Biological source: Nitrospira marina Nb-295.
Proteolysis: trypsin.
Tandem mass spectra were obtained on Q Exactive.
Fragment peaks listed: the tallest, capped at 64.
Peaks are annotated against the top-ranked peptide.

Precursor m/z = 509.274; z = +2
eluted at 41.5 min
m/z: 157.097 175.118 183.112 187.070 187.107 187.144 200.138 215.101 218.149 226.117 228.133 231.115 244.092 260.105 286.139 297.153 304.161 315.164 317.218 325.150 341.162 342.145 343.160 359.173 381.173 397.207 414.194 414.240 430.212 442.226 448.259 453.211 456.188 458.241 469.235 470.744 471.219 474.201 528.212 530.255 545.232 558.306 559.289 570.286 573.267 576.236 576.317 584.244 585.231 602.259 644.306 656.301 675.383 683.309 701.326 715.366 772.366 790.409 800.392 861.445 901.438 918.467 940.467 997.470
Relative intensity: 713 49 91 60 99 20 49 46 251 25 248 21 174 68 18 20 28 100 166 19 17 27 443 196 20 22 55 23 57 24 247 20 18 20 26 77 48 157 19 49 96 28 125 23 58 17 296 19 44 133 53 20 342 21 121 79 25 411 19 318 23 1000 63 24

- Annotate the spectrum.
  918.467: y9 | 157.097: b2 | 343.160: b4 | 790.409: y7 | 675.383: y6 | 861.445: y8 | 576.317: y5 | 218.149: y2 | 228.133: b3 | 448.259: y4 | 359.173: int(VQM) | 244.092: int(GAN[Deamidated]) | 317.218: y3 | 474.201: int(N[Deamidated]VQM) | 559.289: y5-NH3 | 701.326: b7 | 315.164: a4 | 187.107: int(N[Deamidated]V-CO) | 260.105: int(QM) | 187.070: int(AN[Deamidated]) | 430.212: int(QMVA) | 414.194: int(AN[Deamidated]VQ) | 200.138: a3 | 215.101: int(N[Deamidated]V) | 442.226: b5 | 901.438: y9-NH3 | 570.286: b6 | 683.309: b7-H2O | 231.115: int(MV) | 458.241: int(VQMV) | 800.392: b8 | 325.150: b4-H2O | 286.139: int(AN[Deamidated]V)

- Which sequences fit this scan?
  VGAN[Deamidated]VQMVAK, 99%

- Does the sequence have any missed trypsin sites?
  Count: 0.